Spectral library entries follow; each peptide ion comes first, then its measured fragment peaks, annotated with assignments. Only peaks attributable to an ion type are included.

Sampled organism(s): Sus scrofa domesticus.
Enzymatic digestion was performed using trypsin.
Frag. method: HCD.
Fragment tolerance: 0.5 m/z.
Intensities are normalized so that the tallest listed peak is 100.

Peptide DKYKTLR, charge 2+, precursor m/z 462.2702
m/z 136.14 (5) = imm(Y)
m/z 175.18 (17) = y1
m/z 226.21 (29) = b2-18
m/z 244.18 (18) = b2
m/z 288.25 (5) = y2
m/z 341.02 (20) = y5^2
m/z 371.19 (3) = y3-18
m/z 372.20 (4) = y3-17
m/z 379.24 (4) = a3
m/z 389.29 (35) = y3
m/z 405.10 (67) = y6^2
m/z 407.23 (11) = b3
m/z 408.28 (4) = b3 isotope
m/z 500.36 (4) = y4-17
m/z 517.43 (61) = y4
m/z 518.40 (25) = y4 isotope
m/z 663.40 (6) = y5-17
m/z 664.37 (4) = y5-17 isotope
m/z 680.43 (100) = y5
Conf.: 99%

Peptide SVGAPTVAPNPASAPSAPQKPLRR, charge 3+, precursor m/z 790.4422
m/z 159.08 (24) = a2
m/z 175.14 (8) = y1
m/z 187.10 (16) = b2
m/z 244.13 (41) = b3
m/z 287.12 (9) = a4
m/z 315.21 (12) = b4
m/z 669.28 (9) = y5
m/z 685.94 (8) = y20^3
m/z 738.54 (19) = y14^2 or b17^2
m/z 844.18 (81) = y16^2
m/z 879.74 (44) = y17^2
m/z 929.22 (21) = y18^2
m/z 979.81 (20) = y19^2
m/z 1020.04 (5) = b22^2
m/z 1028.05 (100) = y20^2
m/z 1092.42 (36) = y22^2
Conf.: 99%

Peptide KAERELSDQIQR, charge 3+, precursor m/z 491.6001
m/z 175.09 (9) = y1
m/z 286.13 (4) = y2-17
m/z 303.19 (9) = y2
m/z 416.32 (9) = y3
m/z 417.23 (4) = y3 isotope
m/z 465.73 (8) = b8^2
m/z 527.28 (5) = y4-17
m/z 544.29 (14) = y4
m/z 637.67 (21) = y10^2
m/z 659.33 (7) = y5
m/z 660.38 (3) = y5 isotope
m/z 673.14 (100) = y11^2
m/z 746.34 (6) = y6
m/z 912.40 (2) = b8-17
m/z 929.41 (2) = b8
m/z 988.45 (2) = y8
Conf.: 99%